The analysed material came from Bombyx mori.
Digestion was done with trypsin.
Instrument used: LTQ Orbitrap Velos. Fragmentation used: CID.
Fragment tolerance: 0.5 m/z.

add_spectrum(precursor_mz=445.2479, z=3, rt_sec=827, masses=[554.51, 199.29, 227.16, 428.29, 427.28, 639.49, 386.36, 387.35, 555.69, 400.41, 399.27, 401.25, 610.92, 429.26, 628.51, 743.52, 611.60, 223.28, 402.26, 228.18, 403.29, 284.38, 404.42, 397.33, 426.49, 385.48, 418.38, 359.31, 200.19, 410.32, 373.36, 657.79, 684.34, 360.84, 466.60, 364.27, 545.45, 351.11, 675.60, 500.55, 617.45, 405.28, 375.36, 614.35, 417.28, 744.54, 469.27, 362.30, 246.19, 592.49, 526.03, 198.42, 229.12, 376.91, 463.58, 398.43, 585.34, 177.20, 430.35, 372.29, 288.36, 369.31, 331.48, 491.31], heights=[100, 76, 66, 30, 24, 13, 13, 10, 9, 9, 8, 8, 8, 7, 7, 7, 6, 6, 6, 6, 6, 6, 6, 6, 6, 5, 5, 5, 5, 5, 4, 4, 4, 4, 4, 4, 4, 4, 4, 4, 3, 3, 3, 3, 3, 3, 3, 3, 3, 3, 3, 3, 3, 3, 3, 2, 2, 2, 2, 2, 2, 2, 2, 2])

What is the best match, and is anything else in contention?
LLGLGHPEDNIR [firm, 99%]

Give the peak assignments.
y6 743.52 | y10²⁺ 554.51 | b2 227.16 | b3 284.38 | b4 397.33 | b8-H2O²⁺ 400.41 | a2 199.29 | y6+i 744.54

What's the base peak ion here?
That's y10²⁺ at m/z 554.51, in other words the last 10 residues (GLGHPEDNIR), charge 2+.